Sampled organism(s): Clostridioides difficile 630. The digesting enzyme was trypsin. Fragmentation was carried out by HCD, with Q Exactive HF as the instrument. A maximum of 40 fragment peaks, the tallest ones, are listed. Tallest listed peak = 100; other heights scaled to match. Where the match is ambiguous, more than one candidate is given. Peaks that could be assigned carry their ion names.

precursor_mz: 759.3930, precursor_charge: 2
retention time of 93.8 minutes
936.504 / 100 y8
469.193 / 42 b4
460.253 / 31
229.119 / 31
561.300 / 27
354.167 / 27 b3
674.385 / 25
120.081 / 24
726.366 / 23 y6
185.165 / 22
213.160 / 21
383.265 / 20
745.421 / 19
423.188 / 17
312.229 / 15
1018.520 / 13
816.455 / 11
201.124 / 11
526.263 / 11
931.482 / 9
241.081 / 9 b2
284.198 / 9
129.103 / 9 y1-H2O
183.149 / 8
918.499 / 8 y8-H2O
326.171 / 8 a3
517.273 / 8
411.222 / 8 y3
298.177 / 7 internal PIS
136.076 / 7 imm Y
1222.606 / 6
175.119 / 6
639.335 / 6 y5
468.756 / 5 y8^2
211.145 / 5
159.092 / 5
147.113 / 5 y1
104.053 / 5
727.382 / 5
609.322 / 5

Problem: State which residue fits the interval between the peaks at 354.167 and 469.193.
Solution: The separation is 115.026, consistent with aspartate (D) at residue mass 115.027.

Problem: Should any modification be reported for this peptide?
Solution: Yes, report cyclisation to pyroglutamate on the N-terminus.

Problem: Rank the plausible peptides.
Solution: [Gln->pyro-Glu]-QELDIPISIDTYK (very high, 99%)

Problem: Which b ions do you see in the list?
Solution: b2, b3 and b4.